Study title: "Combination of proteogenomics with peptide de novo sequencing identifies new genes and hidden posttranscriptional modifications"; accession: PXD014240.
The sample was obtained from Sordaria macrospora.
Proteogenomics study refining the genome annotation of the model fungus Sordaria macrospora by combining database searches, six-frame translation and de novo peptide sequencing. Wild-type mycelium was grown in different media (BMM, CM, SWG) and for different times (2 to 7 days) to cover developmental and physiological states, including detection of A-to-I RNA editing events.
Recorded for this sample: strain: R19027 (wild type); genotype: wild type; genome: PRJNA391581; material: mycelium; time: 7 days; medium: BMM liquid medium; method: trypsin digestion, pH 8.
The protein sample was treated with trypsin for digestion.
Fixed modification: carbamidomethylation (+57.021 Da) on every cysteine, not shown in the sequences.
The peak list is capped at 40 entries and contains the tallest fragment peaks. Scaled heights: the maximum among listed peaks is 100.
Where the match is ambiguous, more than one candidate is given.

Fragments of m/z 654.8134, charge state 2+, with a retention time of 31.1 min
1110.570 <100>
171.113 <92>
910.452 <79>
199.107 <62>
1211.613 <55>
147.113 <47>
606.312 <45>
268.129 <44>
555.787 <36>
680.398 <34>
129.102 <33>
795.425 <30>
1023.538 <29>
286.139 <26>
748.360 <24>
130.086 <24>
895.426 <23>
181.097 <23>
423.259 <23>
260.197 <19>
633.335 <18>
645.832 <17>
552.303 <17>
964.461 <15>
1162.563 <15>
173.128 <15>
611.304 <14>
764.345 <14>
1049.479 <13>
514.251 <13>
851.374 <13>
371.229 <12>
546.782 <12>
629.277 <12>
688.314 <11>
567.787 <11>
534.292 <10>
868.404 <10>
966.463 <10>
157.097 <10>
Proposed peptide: VGADAFDSGSVGAR
Probability correct: 0.90
Chemical formula: C54H85N17O21 | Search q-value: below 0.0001 | Source protein: RNA polymerase II subunit A C-terminal domain phosphatase SSU72 (SMACR_02845, A0A8S8ZUZ0) | Residues: 223-236 | Taxon: Sordaria macrospora | Neutral mass: 1307.612 Da | Stretches of unproven order: V1-G2, A3-D4, S8-R14
Matched peaks: 129.102 -> a(2)+, 748.360 -> y(8)+, 895.426 -> y(9)+, 633.335 -> y(7)+, 966.463 -> y(10)+, 157.097 -> b(2)+